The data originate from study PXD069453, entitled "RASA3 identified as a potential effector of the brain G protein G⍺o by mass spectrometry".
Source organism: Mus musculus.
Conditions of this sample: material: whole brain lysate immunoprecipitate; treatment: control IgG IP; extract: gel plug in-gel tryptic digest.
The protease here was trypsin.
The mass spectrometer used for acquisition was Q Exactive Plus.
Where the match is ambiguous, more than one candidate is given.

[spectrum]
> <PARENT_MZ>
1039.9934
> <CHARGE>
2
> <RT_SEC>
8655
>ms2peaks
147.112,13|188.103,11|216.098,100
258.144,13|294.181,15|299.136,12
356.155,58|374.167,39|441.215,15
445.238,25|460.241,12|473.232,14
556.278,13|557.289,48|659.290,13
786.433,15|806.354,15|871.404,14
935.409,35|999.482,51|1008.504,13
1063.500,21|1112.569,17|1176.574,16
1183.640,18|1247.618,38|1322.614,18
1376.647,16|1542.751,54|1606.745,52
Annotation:
* 147.11 = y1
* 294.18 = y2
* 441.22 = y3
* 659.29 = y5
* 806.35 = y6
* 935.41 = y7
* 1063.50 = y8
* 1176.57 = y9
* 1247.62 = y10
* 1376.65 = y11
* 1606.75 = y13
* 216.10 = b2
* 374.17 = b4
* 473.23 = b5
* 871.40 = y7-CH4SO
* 1542.75 = y13-CH4SO
* 299.14 = b3-H2O
* 356.16 = b4-H2O
* 556.28 = b6-H2O
* 188.10 = a2
* 445.24 = a5
* 258.14 = int(KE)
Likeliest peptide: NTTGVTEEALKEFSMM[+15.9949]FK
Confidence in the match: probable, 85%
Lower-ranked matches: NTTGVTEEALKEFSM[+15.9949]MFK [unlikely, 10%]
Localization is not certain.
Monoisotopic mass: 2077.9700 Da
Intensity explained: 76%
Species: Mus musculus